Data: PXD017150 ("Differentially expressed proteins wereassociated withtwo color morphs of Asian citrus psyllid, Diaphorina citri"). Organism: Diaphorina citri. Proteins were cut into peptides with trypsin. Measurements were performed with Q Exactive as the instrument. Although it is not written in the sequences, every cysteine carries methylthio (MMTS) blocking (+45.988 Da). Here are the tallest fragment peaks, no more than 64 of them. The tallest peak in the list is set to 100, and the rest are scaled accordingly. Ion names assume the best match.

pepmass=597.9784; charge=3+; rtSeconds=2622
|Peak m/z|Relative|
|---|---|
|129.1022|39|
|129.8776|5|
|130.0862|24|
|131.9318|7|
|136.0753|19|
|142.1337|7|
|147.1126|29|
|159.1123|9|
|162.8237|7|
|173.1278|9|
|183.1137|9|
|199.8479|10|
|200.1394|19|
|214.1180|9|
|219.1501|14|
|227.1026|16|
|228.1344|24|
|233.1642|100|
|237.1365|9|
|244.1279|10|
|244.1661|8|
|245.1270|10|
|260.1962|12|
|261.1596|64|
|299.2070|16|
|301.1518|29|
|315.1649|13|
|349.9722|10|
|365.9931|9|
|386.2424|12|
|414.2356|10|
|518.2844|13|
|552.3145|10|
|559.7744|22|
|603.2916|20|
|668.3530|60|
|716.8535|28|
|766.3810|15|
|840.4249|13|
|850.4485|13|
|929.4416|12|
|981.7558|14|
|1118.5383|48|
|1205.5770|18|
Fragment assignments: 147.11: y1; 260.20: y2; 518.28: y4; 1118.54: y9; 559.77: y9^2+; 1205.58: y10; 603.29: y10^2+; 716.85: y13^2+; 766.38: y14^2+; 261.16: b2; 129.10: y1-H2O; 130.09: y1-NH3; 233.16: a2; 214.12: int. VGG; 227.10: int. PE; 228.13: int. GGL; 244.13: int. KD; 315.16: int. GGLS
ID: IFVGGLSPEMKDEEIK
Estimated confidence: 90%
Next best: -
PTMs: none; Molecular formula: C80H130N18O26S; Explained intensity: 59%; Cleavages seen: 7 of 15; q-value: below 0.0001; Source protein: RNA-binding protein squid isoform X1 (LOC103507559, A0A1S3CY67); Protein positions: 113-128; Species: Diaphorina citri; Order not fixed by the main ion series: I1-F2, G4-L6, P8-D12